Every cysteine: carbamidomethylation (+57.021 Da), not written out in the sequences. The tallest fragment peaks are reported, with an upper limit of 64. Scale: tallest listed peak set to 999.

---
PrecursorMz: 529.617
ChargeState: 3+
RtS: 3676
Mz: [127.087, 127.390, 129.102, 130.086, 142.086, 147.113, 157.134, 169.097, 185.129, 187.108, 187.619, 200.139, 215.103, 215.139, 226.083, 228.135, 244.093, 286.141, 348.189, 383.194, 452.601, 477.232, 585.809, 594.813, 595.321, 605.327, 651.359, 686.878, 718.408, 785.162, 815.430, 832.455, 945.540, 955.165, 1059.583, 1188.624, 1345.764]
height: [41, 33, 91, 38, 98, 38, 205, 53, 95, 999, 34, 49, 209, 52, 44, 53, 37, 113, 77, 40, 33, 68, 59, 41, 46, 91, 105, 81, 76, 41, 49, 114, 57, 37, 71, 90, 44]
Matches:
  DVALENLNLKESNK - 99%
Modified residues: none
Chemical formula: C67H115N19O25
Calculated monoisotopic mass: 1585.8312 Da
Explained intensity: 84%
Neutral mass: 1585.829 Da
Termini: one end was not made by the enzyme
Ion assignments:
129.10: y1-H2O
130.09: y1-NH3
147.11: y1
157.13: int(AL-CO)
185.13: int(AL)
187.11: a2
200.14: int(NL-CO)
215.10: b2
226.08: int(EN-H2O)
228.14: int(NL)
244.09: int(EN)
286.14: b3
348.19: y3
477.23: y4
585.81: y10-H2O^2
594.81: y10^2
605.33: y5
651.36: y11^2
686.88: y12^2
718.41: y6
815.43: y7-NH3
832.46: y7
945.54: y8
1059.58: y9
1188.62: y10

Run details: The digestion used Asp-N. Acquisition details: instrument Orbitrap Exploris 480, fragmentation HCD.